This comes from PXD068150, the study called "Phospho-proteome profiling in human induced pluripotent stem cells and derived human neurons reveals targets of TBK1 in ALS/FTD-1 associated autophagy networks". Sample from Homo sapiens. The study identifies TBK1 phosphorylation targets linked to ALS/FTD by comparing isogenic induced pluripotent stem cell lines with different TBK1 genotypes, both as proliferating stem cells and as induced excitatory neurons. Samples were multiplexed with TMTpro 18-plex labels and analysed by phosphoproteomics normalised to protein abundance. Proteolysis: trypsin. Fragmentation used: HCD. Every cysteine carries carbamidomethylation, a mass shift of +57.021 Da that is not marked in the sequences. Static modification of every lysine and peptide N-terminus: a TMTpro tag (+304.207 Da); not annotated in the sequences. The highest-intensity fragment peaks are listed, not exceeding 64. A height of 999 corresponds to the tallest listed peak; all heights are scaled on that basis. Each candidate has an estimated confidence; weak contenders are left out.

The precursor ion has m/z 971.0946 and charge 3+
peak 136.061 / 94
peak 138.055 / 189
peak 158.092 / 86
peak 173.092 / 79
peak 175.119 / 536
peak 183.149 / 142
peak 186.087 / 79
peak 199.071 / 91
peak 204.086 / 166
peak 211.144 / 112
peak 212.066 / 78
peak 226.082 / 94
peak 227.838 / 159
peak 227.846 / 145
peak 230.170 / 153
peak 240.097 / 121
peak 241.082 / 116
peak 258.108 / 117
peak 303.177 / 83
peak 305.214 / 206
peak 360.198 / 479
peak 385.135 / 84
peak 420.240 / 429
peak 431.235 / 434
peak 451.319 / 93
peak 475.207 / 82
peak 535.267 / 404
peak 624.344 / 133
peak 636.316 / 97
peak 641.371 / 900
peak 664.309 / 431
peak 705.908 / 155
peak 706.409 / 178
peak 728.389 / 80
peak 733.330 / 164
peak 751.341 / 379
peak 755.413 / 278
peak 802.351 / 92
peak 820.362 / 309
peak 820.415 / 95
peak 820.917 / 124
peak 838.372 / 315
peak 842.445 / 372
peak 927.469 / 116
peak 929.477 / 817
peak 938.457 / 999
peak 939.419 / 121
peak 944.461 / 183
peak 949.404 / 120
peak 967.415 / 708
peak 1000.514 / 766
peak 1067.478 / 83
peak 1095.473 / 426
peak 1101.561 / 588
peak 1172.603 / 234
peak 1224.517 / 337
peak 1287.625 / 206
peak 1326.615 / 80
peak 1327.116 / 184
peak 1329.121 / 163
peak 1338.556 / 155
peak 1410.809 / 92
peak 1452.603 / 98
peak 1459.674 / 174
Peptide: N(+0.98)DESSEQENNGDDATASSNPLAGQR
How sure: 0.99
Not ruled out: none in contention
Elemental formula: C107[13C]7H180N34[15N]2O53
Intensity explained: 74%
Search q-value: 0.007
Species: Homo sapiens
Measured neutral mass: 2910.262 Da
Residues whose order the peaks leave open: G11-D12, P20-L21
Identified fragments:
158.092  y(1)-NH3+
173.092  internal-AT
175.119  y(1)+
183.149  internal-PL-CO
186.087  internal-GQ
211.144  internal-PL
240.097  internal-EQ-H2O
258.108  internal-EQ
303.177  y(2)+
305.214  intact tag
360.198  y(3)+
420.240  b(1)+
431.235  y(4)+
535.267  b(2)+
624.344  y(6)-NH3+
636.316  a(3)+
641.371  y(6)+
664.309  b(3)+
733.330  b(4)-H2O+
751.341  b(4)+
755.413  y(7)+
820.362  b(5)-H2O+
838.372  b(5)+
842.445  y(8)+
929.477  y(9)+
939.419  a(6)+
949.404  b(6)-H2O+
967.415  b(6)+
1000.514  y(10)+
1067.478  a(7)+
1095.473  b(7)+
1101.561  y(11)+
1172.603  y(12)+
1224.517  b(8)+
1287.625  y(13)+
1338.556  b(9)+
1452.603  b(10)+
1459.674  y(15)+